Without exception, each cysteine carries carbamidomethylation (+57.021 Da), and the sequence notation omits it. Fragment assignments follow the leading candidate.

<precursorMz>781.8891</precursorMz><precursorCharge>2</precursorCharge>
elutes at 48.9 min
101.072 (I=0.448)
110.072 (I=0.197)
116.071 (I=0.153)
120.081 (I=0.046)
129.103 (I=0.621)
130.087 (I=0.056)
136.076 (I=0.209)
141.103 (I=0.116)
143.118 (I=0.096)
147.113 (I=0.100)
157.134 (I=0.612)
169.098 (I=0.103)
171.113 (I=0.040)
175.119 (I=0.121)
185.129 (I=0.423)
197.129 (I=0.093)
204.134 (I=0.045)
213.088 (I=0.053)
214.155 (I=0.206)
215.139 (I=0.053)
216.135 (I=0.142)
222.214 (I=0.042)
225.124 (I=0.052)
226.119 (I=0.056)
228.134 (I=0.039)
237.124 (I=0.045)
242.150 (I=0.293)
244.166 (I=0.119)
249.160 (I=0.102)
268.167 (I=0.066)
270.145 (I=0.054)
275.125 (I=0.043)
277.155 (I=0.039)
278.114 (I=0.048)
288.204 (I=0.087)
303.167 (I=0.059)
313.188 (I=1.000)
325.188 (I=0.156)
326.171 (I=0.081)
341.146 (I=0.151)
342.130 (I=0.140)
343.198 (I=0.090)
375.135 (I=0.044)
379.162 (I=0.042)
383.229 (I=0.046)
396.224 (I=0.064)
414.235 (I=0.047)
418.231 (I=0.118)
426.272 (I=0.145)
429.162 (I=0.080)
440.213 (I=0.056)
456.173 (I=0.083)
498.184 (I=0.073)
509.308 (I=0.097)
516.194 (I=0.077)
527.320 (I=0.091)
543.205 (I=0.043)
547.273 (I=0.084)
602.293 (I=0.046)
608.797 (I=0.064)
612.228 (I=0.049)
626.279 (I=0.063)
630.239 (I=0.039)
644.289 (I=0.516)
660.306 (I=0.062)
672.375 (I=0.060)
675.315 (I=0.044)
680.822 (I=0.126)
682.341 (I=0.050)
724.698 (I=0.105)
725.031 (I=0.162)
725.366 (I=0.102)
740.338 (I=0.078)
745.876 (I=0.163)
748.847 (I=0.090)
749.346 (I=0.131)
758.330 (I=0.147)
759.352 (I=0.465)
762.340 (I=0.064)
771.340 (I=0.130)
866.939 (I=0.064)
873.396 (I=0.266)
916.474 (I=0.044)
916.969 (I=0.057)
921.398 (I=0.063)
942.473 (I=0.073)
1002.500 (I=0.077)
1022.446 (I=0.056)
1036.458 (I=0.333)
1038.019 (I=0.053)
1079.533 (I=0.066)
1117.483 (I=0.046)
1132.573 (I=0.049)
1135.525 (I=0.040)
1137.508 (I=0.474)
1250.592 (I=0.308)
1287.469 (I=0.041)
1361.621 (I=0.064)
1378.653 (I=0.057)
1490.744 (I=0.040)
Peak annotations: 116.071 is y1 +P, 244.166 is y2 +K, 418.231 is y4 +SS, 547.273 is y5 +E, 759.352 is y7 +PD, 873.396 is y8 +N, 1036.458 is y9 +Y, 1137.508 is y10 +T, 1250.592 is y11 +L, 1378.653 is y12 +Q, 185.129 is b2 +AI, 313.188 is b3 +Q, 426.272 is b4 +L, 527.320 is b5 +T, 644.289 is y6-H2O, 1361.621 is y12-NH3, 680.822 is y12-H2O++, 509.308 is b5-H2O, 672.375 is b6-H2O, 157.134 is a2, 197.129 is internal-LT-H2O, 213.088 is internal-PD, 214.155 is internal-IQ-CO, 215.139 is internal-LT, 216.135 is internal-SK, 242.150 is internal-IQ, 278.114 is internal-YN, 303.167 is internal-SSK, 325.188 is internal-QLT-H2O, 342.130 is internal-PDE, 343.198 is internal-QLT, 379.162 is internal-TYN, 429.162 is internal-PDES, 456.173 is internal-NPDE, 516.194 is internal-PDESS, 101.072 is imm Q, 136.076 is imm Y
Rank 1: AIQLTYNPDESSKP (0.99)
Bonds covered: 10 of 13
Measured neutral mass: 1561.764 Da

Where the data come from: Sample: Homo sapiens. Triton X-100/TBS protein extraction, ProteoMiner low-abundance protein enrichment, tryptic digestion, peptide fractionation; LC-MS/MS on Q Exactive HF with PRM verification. Precursors were fragmented using HCD.